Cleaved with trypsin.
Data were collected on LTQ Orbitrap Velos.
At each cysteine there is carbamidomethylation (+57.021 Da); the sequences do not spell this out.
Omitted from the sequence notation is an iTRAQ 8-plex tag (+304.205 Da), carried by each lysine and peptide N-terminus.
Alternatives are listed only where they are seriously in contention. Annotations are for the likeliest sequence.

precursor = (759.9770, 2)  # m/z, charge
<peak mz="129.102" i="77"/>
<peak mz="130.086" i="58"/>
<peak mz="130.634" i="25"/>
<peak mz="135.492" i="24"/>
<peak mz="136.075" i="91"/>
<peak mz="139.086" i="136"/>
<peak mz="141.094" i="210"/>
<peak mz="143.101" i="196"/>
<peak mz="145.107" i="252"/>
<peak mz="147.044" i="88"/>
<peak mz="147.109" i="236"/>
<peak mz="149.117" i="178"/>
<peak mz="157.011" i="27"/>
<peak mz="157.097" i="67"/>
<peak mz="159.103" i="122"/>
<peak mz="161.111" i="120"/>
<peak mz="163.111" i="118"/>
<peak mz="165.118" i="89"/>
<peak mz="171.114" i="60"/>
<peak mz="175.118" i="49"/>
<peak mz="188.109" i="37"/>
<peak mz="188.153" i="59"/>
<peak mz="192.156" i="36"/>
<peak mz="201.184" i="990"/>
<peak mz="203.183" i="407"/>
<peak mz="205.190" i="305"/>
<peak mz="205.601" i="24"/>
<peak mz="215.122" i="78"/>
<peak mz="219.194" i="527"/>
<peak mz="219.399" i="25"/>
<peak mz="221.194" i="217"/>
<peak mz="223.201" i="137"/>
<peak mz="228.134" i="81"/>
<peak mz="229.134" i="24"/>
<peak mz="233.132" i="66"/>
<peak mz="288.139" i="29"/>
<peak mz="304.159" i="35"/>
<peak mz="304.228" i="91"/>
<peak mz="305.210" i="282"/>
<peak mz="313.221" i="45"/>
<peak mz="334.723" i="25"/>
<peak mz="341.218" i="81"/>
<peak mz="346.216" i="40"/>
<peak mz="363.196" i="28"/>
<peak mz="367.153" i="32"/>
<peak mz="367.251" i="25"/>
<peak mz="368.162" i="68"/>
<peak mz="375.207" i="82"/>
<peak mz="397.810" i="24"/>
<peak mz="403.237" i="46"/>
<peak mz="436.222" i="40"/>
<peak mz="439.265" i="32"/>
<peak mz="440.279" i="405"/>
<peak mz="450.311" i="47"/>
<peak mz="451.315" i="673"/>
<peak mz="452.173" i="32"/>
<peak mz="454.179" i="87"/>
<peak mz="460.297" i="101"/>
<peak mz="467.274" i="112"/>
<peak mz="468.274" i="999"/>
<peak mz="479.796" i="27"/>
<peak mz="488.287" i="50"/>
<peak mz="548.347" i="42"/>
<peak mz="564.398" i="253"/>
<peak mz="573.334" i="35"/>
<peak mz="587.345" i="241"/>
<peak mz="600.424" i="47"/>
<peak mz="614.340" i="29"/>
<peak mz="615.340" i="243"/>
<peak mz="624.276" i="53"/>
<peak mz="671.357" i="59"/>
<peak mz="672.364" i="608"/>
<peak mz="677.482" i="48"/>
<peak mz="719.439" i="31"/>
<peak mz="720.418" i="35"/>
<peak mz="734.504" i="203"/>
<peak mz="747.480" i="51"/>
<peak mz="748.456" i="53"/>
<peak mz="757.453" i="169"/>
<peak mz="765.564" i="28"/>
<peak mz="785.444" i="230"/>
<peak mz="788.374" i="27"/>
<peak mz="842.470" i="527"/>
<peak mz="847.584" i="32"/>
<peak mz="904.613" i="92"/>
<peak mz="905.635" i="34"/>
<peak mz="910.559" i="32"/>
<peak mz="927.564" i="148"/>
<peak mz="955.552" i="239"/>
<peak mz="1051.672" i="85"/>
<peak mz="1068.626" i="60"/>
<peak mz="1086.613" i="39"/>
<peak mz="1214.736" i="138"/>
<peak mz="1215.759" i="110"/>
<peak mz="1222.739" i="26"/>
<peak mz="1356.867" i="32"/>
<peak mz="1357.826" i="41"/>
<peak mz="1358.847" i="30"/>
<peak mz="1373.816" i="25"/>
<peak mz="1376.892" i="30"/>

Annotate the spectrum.
ion	m/z
y1	451.32
y2	564.40
y3	677.48
y4	734.50
y5	847.58
y6	904.61
y7	1051.67
b1	468.27
b2	615.34
b3	672.36
b4	785.44
b5	842.47
b6	955.55
b7	1068.63
a1	440.28
a2	587.35
a4	757.45
internal-GIG	228.13
internal-GIGL	341.22
immonium Y	136.08
intact tag	305.21

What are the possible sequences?
- YFGIGLIK - 99%

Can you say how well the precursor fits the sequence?
The theoretical value, m/z 759.9788, yields a relative error of -2.4 ppm.